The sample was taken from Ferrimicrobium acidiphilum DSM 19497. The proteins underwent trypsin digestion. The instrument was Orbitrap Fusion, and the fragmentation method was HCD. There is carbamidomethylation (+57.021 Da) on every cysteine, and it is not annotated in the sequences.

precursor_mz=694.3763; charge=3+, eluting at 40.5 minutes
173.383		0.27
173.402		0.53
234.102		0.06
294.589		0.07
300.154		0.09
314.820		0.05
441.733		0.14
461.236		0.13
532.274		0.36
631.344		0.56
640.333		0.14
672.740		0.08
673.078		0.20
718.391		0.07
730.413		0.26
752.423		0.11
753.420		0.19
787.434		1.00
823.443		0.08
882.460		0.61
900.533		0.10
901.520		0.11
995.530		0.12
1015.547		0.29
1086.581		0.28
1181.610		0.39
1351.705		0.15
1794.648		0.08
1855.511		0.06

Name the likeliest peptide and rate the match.
- DKDAPILQ(deam)IADLGVVADAQK (confidence 99%)

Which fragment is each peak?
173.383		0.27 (unknown)
173.402		0.53 (unknown)
234.102		0.06 (unknown)
294.589		0.07 (unknown)
300.154		0.09 (unknown)
314.820		0.05 (unknown)
441.733		0.14 (b8^2)
461.236		0.13 (y4)
532.274		0.36 (y5)
631.344		0.56 (y6)
640.333		0.14 (b6)
672.740		0.08 (unknown)
673.078		0.20 (unknown)
718.391		0.07 (unknown)
730.413		0.26 (y7)
752.423		0.11 (unknown)
753.420		0.19 (b7)
787.434		1.00 (y8)
823.443		0.08 (unknown)
882.460		0.61 (b8)
900.533		0.10 (unknown)
901.520		0.11 (unknown)
995.530		0.12 (unknown)
1015.547		0.29 (y10)
1086.581		0.28 (y11)
1181.610		0.39 (b11)
1351.705		0.15 (b13)
1794.648		0.08 (unknown)
1855.511		0.06 (unknown)

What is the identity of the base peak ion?
m/z 787.434 is y8: the last 8 residues (GVVADAQK), charge 1+.

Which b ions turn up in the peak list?
b6, b7, b8, b11 and b13.

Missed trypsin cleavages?
Uncut after K2; total 1.